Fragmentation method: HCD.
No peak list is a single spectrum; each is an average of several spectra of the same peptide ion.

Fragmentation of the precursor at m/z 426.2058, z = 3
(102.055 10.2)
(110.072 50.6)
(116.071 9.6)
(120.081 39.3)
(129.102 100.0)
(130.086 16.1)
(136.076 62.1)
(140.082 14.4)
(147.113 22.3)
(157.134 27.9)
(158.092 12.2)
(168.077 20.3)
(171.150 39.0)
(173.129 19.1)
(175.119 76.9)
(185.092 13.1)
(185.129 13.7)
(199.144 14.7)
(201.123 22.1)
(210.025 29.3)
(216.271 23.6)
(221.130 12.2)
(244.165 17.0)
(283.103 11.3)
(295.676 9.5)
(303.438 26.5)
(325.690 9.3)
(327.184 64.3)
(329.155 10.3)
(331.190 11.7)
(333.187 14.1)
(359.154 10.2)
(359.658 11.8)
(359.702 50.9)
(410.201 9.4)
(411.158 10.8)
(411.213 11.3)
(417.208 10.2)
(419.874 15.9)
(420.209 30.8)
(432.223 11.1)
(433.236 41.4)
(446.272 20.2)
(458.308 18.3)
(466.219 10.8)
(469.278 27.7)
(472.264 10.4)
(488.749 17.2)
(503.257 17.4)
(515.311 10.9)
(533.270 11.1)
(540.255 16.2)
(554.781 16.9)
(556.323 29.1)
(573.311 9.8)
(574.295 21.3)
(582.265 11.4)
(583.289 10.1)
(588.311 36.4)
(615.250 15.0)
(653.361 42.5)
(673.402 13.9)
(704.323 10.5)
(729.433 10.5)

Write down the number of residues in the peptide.
It has 12 residues.

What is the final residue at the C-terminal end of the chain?
It is arginine (R).

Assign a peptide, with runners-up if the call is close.
* Q[-17.0265]GNEFGATTGRR (99%)

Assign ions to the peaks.
102.055 immonium E; 120.081 immonium F; 158.092 y1-17; 175.119 y1; 283.103 b3; 295.676 y5^2; 331.190 y6^2; 359.702 y7^2; 433.236 y8^2; 472.264 y4-17; 488.749 y9-18^2; 554.781 y10^2; 573.311 y5-17; 583.289 y11^2

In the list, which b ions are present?
b3.

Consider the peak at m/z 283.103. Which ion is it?
Peak at m/z 283.103, assigned b3: the first 3 residues (QGN), charge 1+.

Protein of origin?
Adenylosuccinate synthetase (purA, P0A7D4), residues 294 to 305.